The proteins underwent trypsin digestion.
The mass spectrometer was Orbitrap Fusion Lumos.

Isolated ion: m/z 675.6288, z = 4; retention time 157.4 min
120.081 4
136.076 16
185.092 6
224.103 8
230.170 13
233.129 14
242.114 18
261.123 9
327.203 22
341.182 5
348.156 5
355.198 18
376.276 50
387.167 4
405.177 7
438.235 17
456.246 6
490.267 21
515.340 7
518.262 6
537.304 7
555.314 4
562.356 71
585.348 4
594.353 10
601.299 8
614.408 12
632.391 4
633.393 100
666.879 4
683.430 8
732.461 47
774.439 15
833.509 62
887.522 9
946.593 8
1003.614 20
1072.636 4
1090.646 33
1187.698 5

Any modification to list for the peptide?
Yes, it is modified: a TMT 6/10/11-plex tag on the N-terminus, carbamidomethylation on C5 and a TMT 6/10/11-plex tag on K20.

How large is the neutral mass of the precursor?
A neutral mass of 2698.486 Da follows from (m/z − 1.00728) × 4.

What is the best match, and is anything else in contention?
(tmt)-ATLVC(cam)LISDFYPSGLTVAWK(tmt), high, 99%

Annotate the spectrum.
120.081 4 F immonium
136.076 16 Y immonium
185.092 6 int PS
224.103 8 int PSG-H2O
230.170 13 whole tag
233.129 14 int YP-CO
242.114 18 int PSG
261.123 9 int YP
327.203 22 ?
341.182 5 ?
348.156 5 int YPS
355.198 18 int PSGL
376.276 50 y1
387.167 4 ?
405.177 7 int YPSG
438.235 17 ?
456.246 6 int PSGLT
490.267 21 ?
515.340 7 b3
518.262 6 ?
537.304 7 ?
555.314 4 int PSGLTV
562.356 71 y2
585.348 4 y9-H2O(2+)
594.353 10 y9(2+)
601.299 8 ?
614.408 12 b4
632.391 4 ?
633.393 100 y3
666.879 4 y10-H2O(2+)
683.430 8 ?
732.461 47 y4
774.439 15 b5
833.509 62 y5
887.522 9 b6
946.593 8 y6
1003.614 20 y7
1072.636 4 y8-H2O
1090.646 33 y8
1187.698 5 y9

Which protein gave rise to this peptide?
Ig lambda variable (A0A291NHA2), residues 159 to 178; it is shared, with other genes numbering 46.